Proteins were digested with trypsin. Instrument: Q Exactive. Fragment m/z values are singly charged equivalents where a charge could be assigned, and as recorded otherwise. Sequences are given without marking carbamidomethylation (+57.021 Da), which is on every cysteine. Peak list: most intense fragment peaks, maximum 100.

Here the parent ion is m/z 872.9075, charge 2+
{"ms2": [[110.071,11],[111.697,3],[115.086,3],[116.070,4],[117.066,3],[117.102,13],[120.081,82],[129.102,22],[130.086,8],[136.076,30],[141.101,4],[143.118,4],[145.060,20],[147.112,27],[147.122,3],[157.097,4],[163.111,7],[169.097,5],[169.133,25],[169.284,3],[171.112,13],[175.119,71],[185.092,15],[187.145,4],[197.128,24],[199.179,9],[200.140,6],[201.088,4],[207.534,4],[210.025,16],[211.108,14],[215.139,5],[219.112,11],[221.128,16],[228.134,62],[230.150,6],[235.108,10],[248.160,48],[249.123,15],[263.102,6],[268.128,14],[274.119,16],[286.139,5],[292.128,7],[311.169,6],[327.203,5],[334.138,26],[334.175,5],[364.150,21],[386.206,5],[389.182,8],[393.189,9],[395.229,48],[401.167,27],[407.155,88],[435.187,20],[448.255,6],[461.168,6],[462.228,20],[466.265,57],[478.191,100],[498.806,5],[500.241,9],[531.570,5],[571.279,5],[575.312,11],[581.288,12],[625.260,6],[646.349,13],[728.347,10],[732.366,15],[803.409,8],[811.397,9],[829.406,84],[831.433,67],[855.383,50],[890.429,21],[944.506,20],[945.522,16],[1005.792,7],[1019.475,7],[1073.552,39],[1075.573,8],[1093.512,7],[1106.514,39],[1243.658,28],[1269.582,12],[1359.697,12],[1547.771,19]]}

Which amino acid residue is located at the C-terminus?
Residue: arginine (R).

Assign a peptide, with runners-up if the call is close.
LGFSAYSESAPLEW[Dioxidation]R
Estimated confidence: 0.90

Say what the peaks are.
imm(F) = 120.08; imm(Y) = 136.08; a2 = 143.12; b2 = 171.11; y1 = 175.12; internal-GFS-H2O = 274.12; internal-GFS = 292.13; y2 = 393.19; y5 = 732.37; y6 = 803.41; b8 = 855.38; y7 = 890.43; y8 = 1019.48; y9 = 1106.51; y10 = 1269.58